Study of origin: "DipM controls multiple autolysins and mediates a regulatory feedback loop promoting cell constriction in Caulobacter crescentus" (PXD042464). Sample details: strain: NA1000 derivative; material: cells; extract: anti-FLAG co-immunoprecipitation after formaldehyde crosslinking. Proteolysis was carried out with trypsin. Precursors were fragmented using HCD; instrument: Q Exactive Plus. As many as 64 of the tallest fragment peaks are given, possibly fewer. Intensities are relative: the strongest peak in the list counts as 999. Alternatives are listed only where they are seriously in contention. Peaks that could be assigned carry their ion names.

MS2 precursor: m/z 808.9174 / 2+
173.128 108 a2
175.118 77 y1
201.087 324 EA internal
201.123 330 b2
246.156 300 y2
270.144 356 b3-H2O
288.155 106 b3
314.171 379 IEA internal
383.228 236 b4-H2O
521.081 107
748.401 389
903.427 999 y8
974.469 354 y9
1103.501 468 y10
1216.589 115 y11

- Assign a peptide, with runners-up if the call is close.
  SLSLIEAPSPNFDAR (99%)

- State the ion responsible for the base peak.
  The peak at m/z 903.427 is assigned to y8, which represents the last 8 residues (PSPNFDAR), charge 1+.